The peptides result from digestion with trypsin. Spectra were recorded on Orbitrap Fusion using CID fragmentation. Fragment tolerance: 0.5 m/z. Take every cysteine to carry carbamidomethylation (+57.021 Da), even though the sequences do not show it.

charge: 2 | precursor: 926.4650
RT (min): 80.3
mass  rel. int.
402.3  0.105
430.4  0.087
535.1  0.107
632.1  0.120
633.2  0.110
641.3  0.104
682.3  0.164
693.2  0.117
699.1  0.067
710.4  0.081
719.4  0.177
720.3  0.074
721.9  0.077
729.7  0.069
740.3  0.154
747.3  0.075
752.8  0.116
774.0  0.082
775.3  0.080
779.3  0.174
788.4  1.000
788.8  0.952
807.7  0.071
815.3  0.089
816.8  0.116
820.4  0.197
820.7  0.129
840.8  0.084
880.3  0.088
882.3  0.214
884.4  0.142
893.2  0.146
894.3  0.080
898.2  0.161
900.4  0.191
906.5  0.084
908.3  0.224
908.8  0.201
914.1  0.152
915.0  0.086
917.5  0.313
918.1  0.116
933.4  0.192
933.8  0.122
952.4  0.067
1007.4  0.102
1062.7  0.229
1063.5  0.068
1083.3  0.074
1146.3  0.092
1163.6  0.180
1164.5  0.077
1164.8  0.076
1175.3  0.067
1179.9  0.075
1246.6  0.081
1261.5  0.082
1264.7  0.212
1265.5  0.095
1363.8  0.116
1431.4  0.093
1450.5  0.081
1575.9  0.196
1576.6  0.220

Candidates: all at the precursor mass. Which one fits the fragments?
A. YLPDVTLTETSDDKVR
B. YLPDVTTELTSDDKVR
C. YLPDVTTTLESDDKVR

B, peptide YLPDVTTELTSDDKVR. The matched b and y ions number 13 for A, 15 for B and 13 for C.

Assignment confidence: near certain
Assigned peaks:
402.3,y3+
719.4,y6+
720.3,y6+ isotope
788.4,y14++
820.4,y7+
917.5,precursor-H2O++
933.4,y8+
1062.7,y9+
1063.5,y9+ isotope
1163.6,y10+
1164.5,y10+ isotope
1264.7,y11+
1265.5,y11+ isotope
1363.8,y12+
1450.5,b13+
1575.9,y14+